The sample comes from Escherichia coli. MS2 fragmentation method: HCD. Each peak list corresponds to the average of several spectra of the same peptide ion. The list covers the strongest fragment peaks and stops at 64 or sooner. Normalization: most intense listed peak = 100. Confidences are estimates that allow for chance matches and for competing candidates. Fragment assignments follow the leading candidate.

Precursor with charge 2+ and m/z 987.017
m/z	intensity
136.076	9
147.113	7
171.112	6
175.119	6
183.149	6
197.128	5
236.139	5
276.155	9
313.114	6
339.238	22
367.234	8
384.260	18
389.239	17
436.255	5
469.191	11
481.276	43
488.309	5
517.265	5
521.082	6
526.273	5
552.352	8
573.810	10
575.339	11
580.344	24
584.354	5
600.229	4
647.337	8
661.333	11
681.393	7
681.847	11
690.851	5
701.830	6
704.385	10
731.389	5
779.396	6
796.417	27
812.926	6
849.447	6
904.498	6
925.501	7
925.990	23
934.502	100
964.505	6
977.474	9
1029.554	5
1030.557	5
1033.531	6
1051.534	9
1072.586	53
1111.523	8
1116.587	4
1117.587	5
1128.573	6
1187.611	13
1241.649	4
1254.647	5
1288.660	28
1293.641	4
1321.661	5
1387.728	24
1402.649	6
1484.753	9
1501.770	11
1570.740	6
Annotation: y1 = 147.113, y2 = 276.155, y3 = 389.239, y4 = 488.309, y5 = 575.339, y6 = 704.385, y8 = 904.498, y10 = 1072.586, y11 = 1187.611, y12 = 1288.660, y13 = 1387.728, y14 = 1501.770, b2 = 171.112, y14-NH3 = 1484.753
First choice: GLM(+57.02)LNVTDPASIESVLEK
Est. probability: 70%
Not ruled out: (+57.02)-GLMLNVTDPASIESVLEK, 30%